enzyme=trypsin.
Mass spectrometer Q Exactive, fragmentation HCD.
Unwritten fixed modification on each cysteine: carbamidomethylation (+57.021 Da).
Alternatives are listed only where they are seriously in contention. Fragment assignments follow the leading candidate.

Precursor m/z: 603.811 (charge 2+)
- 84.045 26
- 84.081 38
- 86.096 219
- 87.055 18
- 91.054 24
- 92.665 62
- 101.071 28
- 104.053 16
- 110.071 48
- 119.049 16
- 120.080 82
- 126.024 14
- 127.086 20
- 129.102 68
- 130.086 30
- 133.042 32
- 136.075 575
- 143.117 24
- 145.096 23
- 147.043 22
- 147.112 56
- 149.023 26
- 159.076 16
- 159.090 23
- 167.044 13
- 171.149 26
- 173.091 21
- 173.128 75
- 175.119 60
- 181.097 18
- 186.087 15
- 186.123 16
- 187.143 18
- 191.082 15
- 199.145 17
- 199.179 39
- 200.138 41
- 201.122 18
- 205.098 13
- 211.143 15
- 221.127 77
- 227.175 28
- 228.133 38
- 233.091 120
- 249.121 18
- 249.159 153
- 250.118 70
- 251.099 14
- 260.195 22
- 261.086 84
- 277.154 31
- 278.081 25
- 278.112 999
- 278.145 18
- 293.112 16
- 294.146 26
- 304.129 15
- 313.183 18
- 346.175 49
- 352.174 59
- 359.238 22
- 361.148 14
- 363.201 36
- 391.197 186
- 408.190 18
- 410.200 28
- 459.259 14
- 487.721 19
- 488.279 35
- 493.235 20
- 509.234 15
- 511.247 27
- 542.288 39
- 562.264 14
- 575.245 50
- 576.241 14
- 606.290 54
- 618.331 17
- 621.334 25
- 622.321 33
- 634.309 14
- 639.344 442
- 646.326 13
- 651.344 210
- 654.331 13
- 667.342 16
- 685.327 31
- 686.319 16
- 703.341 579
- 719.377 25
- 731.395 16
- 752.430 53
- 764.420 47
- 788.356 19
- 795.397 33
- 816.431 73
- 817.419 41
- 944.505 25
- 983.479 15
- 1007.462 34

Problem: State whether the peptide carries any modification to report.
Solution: Yes, this peptide carries oxidation on M9.

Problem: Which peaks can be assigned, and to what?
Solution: 147.112 [y1], 294.146 [y2], 408.190 [y3], 509.234 [y4], 606.290 [y5], 703.341 [y6], 352.174 [y6(2+)], 816.431 [y7], 278.112 [b2], 391.197 [b3], 129.102 [y1-H2O], 130.086 [y1-NH3], 542.288 [y5-CH4SO], 639.344 [y6-CH4SO], 685.327 [y6-H2O], 686.319 [y6-NH3], 752.430 [y7-CH4SO], 261.086 [b2-NH3], 250.118 [a2], 363.201 [a3], 199.179 [internal-IL-CO], 200.138 [internal-NI-CO], 211.143 [internal-LP], 227.175 [internal-IL], 228.133 [internal-NI], 410.200 [internal-PPTN], 84.081 [imm K-NH3], 86.096 [imm L/I], 87.055 [imm N], 104.053 [imm M], 136.075 [imm Y]

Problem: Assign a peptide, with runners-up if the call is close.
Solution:
1. YNILPPTNM(ox)K - 0.99

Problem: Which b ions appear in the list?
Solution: b2 and b3.

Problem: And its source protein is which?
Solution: Alpha-2-macroglobulin-like protein 1 (A2ML1, A8K2U0), residues 1316 to 1325.

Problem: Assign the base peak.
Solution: m/z 278.112 represents b2, namely the first 2 residues (YN), charge 1+.

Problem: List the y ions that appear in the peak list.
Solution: y1, y2, y3, y4, y5, y6 and y7.